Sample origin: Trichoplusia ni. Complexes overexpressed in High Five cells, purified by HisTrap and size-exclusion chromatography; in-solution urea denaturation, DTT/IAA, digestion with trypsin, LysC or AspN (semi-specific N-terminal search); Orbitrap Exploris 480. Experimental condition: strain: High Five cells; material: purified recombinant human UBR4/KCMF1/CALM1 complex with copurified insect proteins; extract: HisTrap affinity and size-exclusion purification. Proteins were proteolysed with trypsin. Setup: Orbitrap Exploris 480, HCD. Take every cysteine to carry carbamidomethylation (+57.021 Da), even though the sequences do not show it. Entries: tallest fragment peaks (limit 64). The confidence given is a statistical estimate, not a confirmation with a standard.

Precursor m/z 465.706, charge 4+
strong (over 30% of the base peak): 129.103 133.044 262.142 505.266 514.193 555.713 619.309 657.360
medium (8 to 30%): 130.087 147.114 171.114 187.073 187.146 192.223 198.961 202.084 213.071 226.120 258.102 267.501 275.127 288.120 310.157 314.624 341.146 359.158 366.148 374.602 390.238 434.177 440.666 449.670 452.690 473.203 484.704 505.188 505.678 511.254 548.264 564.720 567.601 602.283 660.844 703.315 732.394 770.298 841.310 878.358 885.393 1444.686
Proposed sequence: CPTCHGQGETINDKDK
Match probability: 99%
Elemental formula: C73H118N24O29S2 | Calculated monoisotopic mass: 1858.7938 Da | Intensity explained: 62% | Bonds covered: 9 of 15 | From protein: DnaJ homolog subfamily A member 2-like (LOC113501015, A0A7E5WAV9) | Location: 180-195 | Residues the ladder does not order: C1-Q7
Peak assignments:
m/z 147.11: y(1)
m/z 262.14: y(2)
m/z 390.24: y(3)
m/z 505.27: y(4)
m/z 619.31: y(5)
m/z 310.16: y(5)++
m/z 732.39: y(6)
m/z 841.31: b(7)
m/z 449.67: b(8)++
m/z 514.19: b(9)++
m/z 564.72: b(10)++
m/z 129.10: y(1)-H2O
m/z 130.09: y(1)-NH3
m/z 602.28: y(5)-NH3
m/z 440.67: b(8)-H2O++
m/z 505.19: b(9)-H2O++
m/z 505.68: b(9)-NH3++
m/z 555.71: b(10)-H2O++
m/z 133.04: a(1)
m/z 187.07: internal GE
m/z 288.12: internal GET
m/z 359.16: internal DKD
m/z 473.20: internal NDKD